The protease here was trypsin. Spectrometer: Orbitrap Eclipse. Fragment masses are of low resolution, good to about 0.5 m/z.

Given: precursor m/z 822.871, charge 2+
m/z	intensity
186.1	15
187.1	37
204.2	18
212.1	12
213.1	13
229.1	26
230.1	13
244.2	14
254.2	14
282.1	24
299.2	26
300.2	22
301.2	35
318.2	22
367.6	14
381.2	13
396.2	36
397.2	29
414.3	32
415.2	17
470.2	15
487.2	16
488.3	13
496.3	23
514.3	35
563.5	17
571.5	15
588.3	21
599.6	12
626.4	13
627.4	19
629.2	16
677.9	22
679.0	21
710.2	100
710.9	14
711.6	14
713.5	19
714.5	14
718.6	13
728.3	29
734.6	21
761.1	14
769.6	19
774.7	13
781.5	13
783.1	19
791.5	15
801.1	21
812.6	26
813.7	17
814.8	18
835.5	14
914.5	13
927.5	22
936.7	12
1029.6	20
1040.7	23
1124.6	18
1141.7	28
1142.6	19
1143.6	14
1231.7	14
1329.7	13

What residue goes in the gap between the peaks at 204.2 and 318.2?
The residue matching the gap of 114.0 is asparagine (N), residue mass 114.0.

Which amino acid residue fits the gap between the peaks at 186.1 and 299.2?
Gap of 113.1 observed, consistent with residue mass 113.1 for leucine or isoleucine (L/I).

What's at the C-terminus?
Alanine (A).

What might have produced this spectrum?
1) QGIDPDSVDLTGENNA (confident)

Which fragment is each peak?
204.2 (y2), 318.2 (y3), 718.6 (y7), 1231.7 (y12), 186.1 (b2), 299.2 (b3), 414.3 (b4), 626.4 (b6), 713.5 (b7), 812.6 (b8), 927.5 (b9), 1040.7 (b10), 1141.7 (b11), 301.2 (y3-NH3), 487.2 (y5-NH3), 588.3 (y6-NH3), 1329.7 (y13-NH3), 282.1 (b3-NH3), 396.2 (b4-H2O), 1124.6 (b11-NH3), 813.7 (b8 isotope), 1142.6 (b11 isotope)

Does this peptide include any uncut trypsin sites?
Missed sites: 0.